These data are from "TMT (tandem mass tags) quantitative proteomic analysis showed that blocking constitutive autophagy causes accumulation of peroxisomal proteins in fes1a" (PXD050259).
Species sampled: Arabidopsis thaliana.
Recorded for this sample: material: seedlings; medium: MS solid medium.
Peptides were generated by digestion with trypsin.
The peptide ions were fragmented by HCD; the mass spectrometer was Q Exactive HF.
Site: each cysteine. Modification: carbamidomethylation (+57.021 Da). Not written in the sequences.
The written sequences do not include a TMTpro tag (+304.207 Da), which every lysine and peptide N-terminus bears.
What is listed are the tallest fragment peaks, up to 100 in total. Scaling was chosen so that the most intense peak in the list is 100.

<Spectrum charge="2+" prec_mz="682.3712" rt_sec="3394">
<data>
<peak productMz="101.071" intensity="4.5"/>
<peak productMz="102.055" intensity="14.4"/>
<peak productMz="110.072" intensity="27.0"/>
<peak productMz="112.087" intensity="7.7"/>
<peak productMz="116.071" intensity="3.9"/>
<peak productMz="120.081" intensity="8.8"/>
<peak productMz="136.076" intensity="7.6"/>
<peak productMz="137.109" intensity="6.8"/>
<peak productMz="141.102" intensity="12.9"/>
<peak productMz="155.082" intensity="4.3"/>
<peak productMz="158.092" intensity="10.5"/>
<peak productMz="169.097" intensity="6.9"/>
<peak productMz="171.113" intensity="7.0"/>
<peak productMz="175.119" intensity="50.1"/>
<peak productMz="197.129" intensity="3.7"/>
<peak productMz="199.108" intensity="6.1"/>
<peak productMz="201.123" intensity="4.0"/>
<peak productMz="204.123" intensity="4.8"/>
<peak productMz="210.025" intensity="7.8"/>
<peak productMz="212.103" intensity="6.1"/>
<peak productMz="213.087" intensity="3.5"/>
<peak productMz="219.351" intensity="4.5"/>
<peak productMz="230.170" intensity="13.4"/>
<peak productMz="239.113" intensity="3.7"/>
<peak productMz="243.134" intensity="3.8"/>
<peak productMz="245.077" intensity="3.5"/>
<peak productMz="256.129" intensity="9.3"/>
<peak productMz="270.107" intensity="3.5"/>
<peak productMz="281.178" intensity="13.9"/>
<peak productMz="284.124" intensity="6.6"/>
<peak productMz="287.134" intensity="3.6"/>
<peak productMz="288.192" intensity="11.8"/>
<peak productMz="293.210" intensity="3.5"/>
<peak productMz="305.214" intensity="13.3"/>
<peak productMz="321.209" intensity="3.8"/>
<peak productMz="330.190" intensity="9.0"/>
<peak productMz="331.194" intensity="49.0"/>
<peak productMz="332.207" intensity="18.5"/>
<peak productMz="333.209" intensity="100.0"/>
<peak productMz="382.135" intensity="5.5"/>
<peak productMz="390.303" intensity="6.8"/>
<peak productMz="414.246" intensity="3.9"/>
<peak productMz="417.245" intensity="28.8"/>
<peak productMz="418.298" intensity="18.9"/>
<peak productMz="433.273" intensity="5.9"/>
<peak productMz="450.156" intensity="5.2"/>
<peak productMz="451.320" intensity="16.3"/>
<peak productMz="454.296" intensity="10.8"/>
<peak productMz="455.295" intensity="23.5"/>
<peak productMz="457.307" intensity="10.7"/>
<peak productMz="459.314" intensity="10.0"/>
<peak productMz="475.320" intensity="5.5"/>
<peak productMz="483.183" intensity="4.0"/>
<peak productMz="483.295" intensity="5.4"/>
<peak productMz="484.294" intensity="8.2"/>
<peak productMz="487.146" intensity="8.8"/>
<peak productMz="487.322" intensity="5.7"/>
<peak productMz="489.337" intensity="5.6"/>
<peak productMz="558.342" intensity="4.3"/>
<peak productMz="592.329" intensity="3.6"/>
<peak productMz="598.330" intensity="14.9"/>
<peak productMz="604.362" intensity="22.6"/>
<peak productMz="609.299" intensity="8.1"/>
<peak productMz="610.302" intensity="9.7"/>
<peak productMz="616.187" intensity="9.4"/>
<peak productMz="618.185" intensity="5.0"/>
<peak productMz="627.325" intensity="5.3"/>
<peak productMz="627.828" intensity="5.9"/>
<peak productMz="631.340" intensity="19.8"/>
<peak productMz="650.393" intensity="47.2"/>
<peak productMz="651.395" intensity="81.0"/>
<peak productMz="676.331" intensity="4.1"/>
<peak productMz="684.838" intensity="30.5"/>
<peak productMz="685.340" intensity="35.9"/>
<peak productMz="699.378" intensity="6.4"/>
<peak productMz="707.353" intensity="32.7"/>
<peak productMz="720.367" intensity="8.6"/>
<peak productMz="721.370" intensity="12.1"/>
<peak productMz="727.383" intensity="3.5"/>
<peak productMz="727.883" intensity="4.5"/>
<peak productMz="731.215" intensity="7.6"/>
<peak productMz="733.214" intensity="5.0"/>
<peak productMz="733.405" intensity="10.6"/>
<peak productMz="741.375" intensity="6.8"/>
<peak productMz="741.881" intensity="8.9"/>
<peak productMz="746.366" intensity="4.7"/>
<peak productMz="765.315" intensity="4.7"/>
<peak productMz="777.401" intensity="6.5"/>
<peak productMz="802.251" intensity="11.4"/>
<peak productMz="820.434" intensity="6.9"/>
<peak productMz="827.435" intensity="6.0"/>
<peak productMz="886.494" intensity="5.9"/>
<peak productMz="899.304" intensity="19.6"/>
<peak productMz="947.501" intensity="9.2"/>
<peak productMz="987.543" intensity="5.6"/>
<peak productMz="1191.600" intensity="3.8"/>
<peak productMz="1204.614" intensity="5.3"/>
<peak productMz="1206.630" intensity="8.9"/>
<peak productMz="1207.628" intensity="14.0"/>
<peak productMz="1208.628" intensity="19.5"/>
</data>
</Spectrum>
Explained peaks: y1 = 175.119, y3 = 417.245, y5 = 631.340, y6 = 746.366, b1 = 418.298, b2 = 489.337, b4 = 733.405, b6 = 947.501, y1-NH3 = 158.092, y2-NH3 = 287.134, a1 = 390.303, imm. E = 102.055, imm. R-NH3 = 112.087, intact tag = 305.214
Sequences that fit:
* LAEDVDLER (90%)
Modifications: only the fixed ones
Molecular formula: C52[13C]7H99N13[15N]2O21
Theoretical neutral mass: 1362.7315 Da
Error: -2.7 ppm
Backbone bonds with an ion: 6 of 8
Precursor neutral mass: 1362.728 Da
Residues whose order the peaks leave open: V5-D6, L7-E8
Likely interfering peptide: SEADIEASLQTPSPAAR [z=3] - y4 = 414.246, b3 = 592.329, y6 = 598.330, y7 = 699.378, b4 = 707.353, b5 = 820.434, y8 = 827.435